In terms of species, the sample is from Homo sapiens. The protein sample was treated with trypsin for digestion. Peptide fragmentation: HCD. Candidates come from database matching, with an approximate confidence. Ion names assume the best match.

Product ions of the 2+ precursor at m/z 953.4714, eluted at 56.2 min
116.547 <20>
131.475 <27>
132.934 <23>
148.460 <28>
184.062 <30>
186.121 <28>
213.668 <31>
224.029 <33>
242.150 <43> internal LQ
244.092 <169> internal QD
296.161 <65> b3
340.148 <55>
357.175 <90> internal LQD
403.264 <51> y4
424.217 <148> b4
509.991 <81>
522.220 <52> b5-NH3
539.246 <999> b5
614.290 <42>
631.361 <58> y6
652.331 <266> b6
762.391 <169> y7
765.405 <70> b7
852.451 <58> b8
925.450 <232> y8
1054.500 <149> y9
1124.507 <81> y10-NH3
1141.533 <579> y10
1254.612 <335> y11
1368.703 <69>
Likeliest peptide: [Gln->pyro-Glu]-QALQDLLSEYMNNAGKK, almost certain, 99%
PTMs: cyclisation to pyroglutamate on the N-terminus
Chemical formula: C82H132N22O28S
Precursor error: -1.0 ppm
Matched intensity: 89%
Protein's organism: Homo sapiens
Precursor neutral mass: 1904.928 Da